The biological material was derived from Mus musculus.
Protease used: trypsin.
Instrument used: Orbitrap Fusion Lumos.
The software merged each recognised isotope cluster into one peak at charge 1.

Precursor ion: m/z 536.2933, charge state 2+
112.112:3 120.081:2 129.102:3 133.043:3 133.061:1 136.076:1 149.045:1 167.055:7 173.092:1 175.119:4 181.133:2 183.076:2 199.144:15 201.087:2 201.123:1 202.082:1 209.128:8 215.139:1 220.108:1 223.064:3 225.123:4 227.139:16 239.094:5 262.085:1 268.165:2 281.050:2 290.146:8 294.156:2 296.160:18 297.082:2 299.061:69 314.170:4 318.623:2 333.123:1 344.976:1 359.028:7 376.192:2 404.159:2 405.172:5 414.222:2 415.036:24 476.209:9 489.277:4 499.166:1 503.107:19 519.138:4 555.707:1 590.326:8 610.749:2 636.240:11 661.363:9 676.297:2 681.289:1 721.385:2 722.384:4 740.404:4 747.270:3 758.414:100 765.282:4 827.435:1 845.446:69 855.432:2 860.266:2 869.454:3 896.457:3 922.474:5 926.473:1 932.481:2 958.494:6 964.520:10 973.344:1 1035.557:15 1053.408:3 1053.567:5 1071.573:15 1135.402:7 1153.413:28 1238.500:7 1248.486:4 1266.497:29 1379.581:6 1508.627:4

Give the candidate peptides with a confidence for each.
LAEQNILS[Formyl]R
Estimated confidence: 90%

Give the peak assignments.
  175.119 y1
  290.146 y2
  296.160 b3-H2O
  314.170 b3
  740.404 y6-H2O
  758.414 y6
  869.454 y7-H2O
  958.494 y8
  1071.573 p

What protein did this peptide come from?
Centrosomal protein of 290 kDa (Cep290, Q6A078), residues 1484 to 1492.

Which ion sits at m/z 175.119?
At m/z 175.119 the ion is y1, which denotes the last residue (R), charge 1+.